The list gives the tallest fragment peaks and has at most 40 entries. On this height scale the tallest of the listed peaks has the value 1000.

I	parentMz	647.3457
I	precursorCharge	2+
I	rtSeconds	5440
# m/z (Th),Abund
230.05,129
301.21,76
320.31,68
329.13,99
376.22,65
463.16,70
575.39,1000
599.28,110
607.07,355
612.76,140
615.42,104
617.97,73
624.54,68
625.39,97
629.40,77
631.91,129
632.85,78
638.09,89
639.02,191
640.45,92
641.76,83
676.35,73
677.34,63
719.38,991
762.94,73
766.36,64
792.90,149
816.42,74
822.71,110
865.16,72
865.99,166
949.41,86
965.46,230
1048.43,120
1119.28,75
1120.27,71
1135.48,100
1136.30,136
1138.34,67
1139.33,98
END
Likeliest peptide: [TMT6plex]-VMDTSWVAR (0.99)
PTMs: a TMT 6/10/11-plex tag on the N-terminus
Elemental formula: C54[13C]4H93N14[15N]O16S
Monoisotopic mass: 1292.6750 Da
Error: +1.4 ppm
Explained intensity: 47%
Source protein: Rho GTPase-activating protein 44 (Arhgap44, Q5SSM3)
Protein's organism: Mus musculus
Observed mass: 1292.677 Da
Order not fixed by the main ion series: M2-D3, S5-W6, A8-R9
Annotation:
a1: 301.21
b1: 329.13
b3: 575.39
parent-18^2+: 638.09
b4: 676.35
y6: 719.38
y7-18: 816.42
b6: 949.41
y8: 965.46
b7: 1048.43

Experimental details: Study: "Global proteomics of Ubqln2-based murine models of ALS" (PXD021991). Organisms in this study: Homo sapiens and Mus musculus. The sample: material: hippocampus; tmt channels: Ubqln2 knockout and wild type littermates mixed; method: TMT10-plex SPS-MS3, Orbitrap Fusion; fraction: 11. Proteolysis was carried out with trypsin. Fragmented using CID. Fragment masses are of low resolution, good to about 0.5 m/z.